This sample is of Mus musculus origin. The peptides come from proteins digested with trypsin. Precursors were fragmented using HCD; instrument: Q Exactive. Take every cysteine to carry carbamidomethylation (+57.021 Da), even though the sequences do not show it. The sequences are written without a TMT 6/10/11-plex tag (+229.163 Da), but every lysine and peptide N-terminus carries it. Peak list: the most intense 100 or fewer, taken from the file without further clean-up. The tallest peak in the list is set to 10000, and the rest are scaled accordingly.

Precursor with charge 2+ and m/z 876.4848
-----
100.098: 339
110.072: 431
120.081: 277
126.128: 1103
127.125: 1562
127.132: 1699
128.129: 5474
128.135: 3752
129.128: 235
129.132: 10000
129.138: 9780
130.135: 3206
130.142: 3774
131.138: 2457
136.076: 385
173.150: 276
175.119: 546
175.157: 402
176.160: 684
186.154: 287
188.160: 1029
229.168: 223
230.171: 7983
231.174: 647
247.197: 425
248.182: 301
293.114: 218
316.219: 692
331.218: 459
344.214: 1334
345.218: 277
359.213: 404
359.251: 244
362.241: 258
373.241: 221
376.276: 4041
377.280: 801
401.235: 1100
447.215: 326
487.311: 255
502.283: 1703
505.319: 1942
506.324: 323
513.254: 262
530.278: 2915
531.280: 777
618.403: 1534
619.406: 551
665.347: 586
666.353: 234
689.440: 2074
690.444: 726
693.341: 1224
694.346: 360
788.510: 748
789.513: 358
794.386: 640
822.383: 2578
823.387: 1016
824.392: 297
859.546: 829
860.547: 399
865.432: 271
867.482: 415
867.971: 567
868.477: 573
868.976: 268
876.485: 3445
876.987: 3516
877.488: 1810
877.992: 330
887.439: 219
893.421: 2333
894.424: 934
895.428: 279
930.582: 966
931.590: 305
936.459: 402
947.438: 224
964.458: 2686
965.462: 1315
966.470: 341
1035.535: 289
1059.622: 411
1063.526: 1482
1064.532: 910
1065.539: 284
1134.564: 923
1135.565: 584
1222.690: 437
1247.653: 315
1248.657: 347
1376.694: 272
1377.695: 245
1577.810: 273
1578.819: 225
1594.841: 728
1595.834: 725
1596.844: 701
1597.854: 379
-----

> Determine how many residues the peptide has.
Length: 12 residues.

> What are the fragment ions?
126.128 is reporter | 127.125 is reporter | 127.132 is reporter | 128.129 is reporter | 128.135 is reporter | 129.128 is reporter | 129.132 is reporter | 129.138 is reporter | 130.135 is reporter | 130.142 is reporter | 131.138 is reporter | 136.076 is Y immonium | 230.171 is whole tag | 231.174 is whole tag isotope | 293.114 is int(EY) | 316.219 is a(1) | 344.214 is b(1) | 345.218 is b(1) isotope | 359.251 is y(1)-NH3 | 373.241 is a(2) | 376.276 is y(1) | 377.280 is y(1) isotope | 401.235 is b(2) | 487.311 is y(2)-H2O | 502.283 is a(3) | 505.319 is y(2) | 506.324 is y(2) isotope | 513.254 is b(3)-NH3 | 530.278 is b(3) | 531.280 is b(3) isotope | 618.403 is y(3) | 619.406 is y(3) isotope | 665.347 is a(4) | 666.353 is a(4) isotope | 689.440 is y(4) | 690.444 is y(4) isotope | 693.341 is b(4) | 694.346 is b(4) isotope | 788.510 is y(5) | 789.513 is y(5) isotope | 794.386 is a(5) | 822.383 is b(5) | 823.387 is b(5) isotope | 824.392 is b(5) 2nd isotope | 859.546 is y(6) | 860.547 is y(6) isotope | 865.432 is a(6) | 867.482 is precursor-H2O++ | 867.971 is precursor-NH3++ | 868.477 is precursor-NH3++ isotope | 868.976 is precursor-NH3++ 2nd isotope | 876.485 is precursor++ | 876.987 is precursor++ isotope | 877.488 is precursor++ 2nd isotope | 877.992 is precursor++ 3rd isotope | 893.421 is b(6) | 894.424 is b(6) isotope | 895.428 is b(6) 2nd isotope | 930.582 is y(7) | 931.590 is y(7) isotope | 936.459 is a(7) | 947.438 is b(7)-NH3 | 964.458 is b(7) | 965.462 is b(7) isotope | 966.470 is b(7) 2nd isotope | 1035.535 is a(8) | 1059.622 is y(8) | 1063.526 is b(8) | 1064.532 is b(8) isotope | 1065.539 is b(8) 2nd isotope | 1134.564 is b(9) | 1135.565 is b(9) isotope | 1222.690 is y(9) | 1247.653 is b(10) | 1248.657 is b(10) isotope | 1376.694 is b(11) | 1377.695 is b(11) isotope

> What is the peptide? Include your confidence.
NGEYEAAVALEK (99%)